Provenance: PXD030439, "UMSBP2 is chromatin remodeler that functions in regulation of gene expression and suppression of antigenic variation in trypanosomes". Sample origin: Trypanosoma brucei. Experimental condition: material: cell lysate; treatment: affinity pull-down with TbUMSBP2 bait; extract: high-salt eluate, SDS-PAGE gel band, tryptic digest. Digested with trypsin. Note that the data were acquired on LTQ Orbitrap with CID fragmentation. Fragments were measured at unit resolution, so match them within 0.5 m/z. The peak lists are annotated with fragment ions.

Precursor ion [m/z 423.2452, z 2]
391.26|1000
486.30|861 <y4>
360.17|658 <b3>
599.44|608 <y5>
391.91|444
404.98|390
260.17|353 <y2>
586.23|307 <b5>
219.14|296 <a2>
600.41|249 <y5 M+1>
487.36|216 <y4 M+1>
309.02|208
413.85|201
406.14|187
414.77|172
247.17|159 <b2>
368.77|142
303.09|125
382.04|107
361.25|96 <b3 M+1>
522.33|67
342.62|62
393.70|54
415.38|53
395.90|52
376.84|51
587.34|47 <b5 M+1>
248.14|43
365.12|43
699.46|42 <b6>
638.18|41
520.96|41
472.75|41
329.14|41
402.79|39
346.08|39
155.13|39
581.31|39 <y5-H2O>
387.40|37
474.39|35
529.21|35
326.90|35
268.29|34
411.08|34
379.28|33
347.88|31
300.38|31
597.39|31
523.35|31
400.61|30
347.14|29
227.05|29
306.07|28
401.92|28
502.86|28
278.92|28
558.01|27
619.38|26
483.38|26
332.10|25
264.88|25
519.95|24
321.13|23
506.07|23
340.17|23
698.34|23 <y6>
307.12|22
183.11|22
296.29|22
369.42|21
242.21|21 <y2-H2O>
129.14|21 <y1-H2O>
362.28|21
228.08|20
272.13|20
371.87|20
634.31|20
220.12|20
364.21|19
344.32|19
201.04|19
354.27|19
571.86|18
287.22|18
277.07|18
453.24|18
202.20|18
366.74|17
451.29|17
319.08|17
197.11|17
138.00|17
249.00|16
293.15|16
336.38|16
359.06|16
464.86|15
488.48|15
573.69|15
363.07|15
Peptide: M(+15.99)VIPELK, probability 95%
Elemental formula: C38H68N8O11S
Cleavages seen: 5 of 6
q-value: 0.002
Residues the ladder does not order: P4-E5